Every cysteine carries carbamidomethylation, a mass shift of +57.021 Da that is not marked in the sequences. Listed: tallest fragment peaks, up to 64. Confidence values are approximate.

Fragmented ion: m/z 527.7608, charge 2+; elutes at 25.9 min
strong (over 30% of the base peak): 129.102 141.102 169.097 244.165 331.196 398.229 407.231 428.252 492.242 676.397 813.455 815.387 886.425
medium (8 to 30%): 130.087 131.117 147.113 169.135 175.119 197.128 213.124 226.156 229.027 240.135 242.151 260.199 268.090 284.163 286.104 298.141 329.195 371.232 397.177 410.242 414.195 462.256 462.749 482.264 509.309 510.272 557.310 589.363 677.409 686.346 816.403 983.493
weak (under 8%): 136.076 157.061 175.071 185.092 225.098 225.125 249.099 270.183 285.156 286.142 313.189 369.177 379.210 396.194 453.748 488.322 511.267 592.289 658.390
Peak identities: 141.10: a2 | 169.10: b2 | 175.12: y1 | 240.14: b3 | 286.14: internal-EVG | 298.14: internal-PAE | 329.20: y3 | 369.18: b4 | 492.24: y9 2+ | 557.31: y5 | 686.35: y6 | 815.39: y7 | 886.43: y8
Sequence: APAEEEVGPR - 99%
PTMs: none | Theoretical neutral mass: 1053.5091 Da | Precursor mass error: -1.9 ppm | Backbone bonds with an ion: 7 of 9 | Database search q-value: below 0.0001 | Taxon: Homo sapiens | Stretches of unproven order: E6-V7, G8-P9
Another precursor seems to contribute: LQHSTSILR/2 at m/z 527.80, with 242.15: b2 | 379.21: b3 | 488.32: y4 | 589.36: y5 | 676.40: y6 | 813.46: y7

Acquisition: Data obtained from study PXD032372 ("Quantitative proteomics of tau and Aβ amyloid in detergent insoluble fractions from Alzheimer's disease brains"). The analysed material came from Homo sapiens. 1% sarkosyl extraction of frontal cortex, 100,000g pellet, trypsin or Lys-N digestion, stable isotope labelled standards, label-free LC-MS/MS on Orbitrap. Sample details: material: frontal cortex; clinical group: Alzheimer's disease. The peptides result from digestion with trypsin. MS/MS on Orbitrap Eclipse, fragmentation by HCD.